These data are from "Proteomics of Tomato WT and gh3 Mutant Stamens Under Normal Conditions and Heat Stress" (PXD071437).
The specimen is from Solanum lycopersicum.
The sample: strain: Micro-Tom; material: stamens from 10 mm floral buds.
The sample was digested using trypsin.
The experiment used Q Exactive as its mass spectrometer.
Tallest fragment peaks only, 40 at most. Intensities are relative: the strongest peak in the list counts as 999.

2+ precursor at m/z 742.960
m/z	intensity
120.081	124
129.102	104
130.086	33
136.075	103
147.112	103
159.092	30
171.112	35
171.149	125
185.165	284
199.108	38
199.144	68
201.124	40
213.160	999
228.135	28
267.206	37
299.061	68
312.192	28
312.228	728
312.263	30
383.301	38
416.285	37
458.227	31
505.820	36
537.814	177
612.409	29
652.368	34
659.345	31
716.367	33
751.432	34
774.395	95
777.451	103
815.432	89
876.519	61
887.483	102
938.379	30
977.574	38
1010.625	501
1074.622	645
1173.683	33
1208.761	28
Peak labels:
* 147.112 = y1
* 416.285 = y4
* 777.451 = y7
* 876.519 = y8
* 977.574 = y9
* 1074.622 = y10
* 537.814 = y10²⁺
* 1173.683 = y11
* 213.160 = b2
* 312.228 = b3
* 129.102 = y1-H2O
* 130.086 = y1-NH3
* 612.409 = y6-CH4SO
* 1010.625 = y10-CH4SO
* 1208.761 = y12-CH4SO
* 185.165 = a2
* 171.112 = int LG
* 171.149 = int VV-CO
* 199.108 = int PT
* 199.144 = int VV
* 201.124 = int TV
* 659.345 = int PTVTM(+15.99)L
Proposed peptide: LVVVPTVTM(+15.99)LGVIK (prob. 99%)
Calculated monoisotopic mass: 1483.9048 Da
Intensity explained: 81%
Backbone bonds with an ion: 8 of 13
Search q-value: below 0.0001